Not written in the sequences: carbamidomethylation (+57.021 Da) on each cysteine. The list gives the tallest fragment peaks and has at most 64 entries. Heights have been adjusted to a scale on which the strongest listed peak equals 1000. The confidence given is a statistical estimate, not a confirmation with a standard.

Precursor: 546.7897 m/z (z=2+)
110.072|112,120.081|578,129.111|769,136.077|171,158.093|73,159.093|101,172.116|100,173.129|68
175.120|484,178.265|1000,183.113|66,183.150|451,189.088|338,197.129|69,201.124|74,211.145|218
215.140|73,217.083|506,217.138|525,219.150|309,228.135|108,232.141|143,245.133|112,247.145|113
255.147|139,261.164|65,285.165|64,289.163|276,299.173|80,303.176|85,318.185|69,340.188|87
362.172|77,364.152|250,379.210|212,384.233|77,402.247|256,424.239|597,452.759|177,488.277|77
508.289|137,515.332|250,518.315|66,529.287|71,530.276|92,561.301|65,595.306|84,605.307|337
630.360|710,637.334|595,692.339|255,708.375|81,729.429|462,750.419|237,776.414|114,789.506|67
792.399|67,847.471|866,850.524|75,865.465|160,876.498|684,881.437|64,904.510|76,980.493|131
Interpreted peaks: {"175.120": "y1", "232.141": "y2", "289.163": "y3", "402.247": "y4", "515.332": "y5", "630.360": "y6", "729.429": "y7", "876.498": "y8", "217.083": "b2", "364.152": "b3", "158.093": "y1-NH3", "189.088": "a2", "228.135": "int. LGG", "362.172": "int. FVD", "120.081": "immonium F"}
Peptide call: SEFVDLLGGR
Match confidence: 99%
Other possibilities: none
Mods: none; Elemental formula: C48H77N13O16; Theoretical neutral mass: 1091.5611 Da; Mass error: +3.4 ppm; Backbone bonds with an ion: 8 of 9; Organism: Rhizobium etli

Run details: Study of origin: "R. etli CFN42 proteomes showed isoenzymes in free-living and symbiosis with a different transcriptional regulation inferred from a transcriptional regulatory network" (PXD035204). The sample material stems from Rhizobium etli CFN 42. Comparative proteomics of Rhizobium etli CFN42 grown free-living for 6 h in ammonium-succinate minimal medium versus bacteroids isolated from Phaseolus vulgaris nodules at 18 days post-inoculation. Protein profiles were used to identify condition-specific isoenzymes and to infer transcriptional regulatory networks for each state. Experimental condition: strain: CFN42; material: bacteroids from root nodules; setting: symbiosis with Phaseolus vulgaris; time: 18 days post-inoculation. Digest: trypsin. Instrument: LTQ; fragmentation: HCD.